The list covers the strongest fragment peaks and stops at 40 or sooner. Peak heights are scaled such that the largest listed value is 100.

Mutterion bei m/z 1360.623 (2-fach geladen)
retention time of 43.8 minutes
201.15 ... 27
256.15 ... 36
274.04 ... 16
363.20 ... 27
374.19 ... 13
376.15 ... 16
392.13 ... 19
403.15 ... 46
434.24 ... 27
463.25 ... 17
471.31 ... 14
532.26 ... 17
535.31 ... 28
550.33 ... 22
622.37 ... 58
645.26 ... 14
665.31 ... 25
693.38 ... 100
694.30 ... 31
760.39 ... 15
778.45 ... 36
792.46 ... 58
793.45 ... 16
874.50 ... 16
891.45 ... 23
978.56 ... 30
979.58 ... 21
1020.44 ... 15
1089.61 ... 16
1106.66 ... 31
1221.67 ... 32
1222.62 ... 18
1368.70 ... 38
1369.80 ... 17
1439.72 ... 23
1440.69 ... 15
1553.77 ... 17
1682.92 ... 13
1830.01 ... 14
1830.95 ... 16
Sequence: DSAEFDLLFENAFDQWVASTASEK
Confidence: 99%
Modifications: none; Formula: C122H174N28O43; Backbone bonds with an ion: 19 of 23; Organism: Mus musculus; Neutral mass: 2719.231 Da; Order not shown by the fragments: D1-A3, S22-K24
Explained peaks: 256.15 b3-H2O | 274.04 b3 | 363.20 y3 | 403.15 b4 | 434.24 y4 | 532.26 b5-H2O | 535.31 y5 | 550.33 b5 | 622.37 y6 | 665.31 b6 | 693.38 y7 | 694.30 y7 M+1 | 760.39 b7-H2O | 778.45 b7 | 792.46 y8 | 793.45 y8 M+1 | 891.45 b8 | 978.56 y9 | 979.58 y9 M+1 | 1020.44 b9-H2O | 1089.61 y10-NH3 | 1106.66 y10 | 1221.67 y11 | 1222.62 y11 M+1 | 1368.70 y12 | 1369.80 y12 M+1 | 1439.72 y13 | 1440.69 y13 M+1 | 1553.77 y14 | 1682.92 y15 | 1830.01 y16 | 1830.95 y16 M+1

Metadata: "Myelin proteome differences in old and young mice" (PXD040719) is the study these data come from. The sample is from Mus musculus. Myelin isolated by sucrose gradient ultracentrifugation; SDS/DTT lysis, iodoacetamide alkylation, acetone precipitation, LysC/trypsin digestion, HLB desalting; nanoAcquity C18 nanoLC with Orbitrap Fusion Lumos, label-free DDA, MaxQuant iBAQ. Sample conditions: strain: C57BL/6J; material: sciatic nerve myelin fraction (pooled nerves); extract: myelin isolated by sucrose gradient ultracentrifugation. Proteins were digested with trypsin. Precursors were fragmented using HCD; instrument: Orbitrap Fusion Lumos. Fragment tolerance: 0.5 m/z.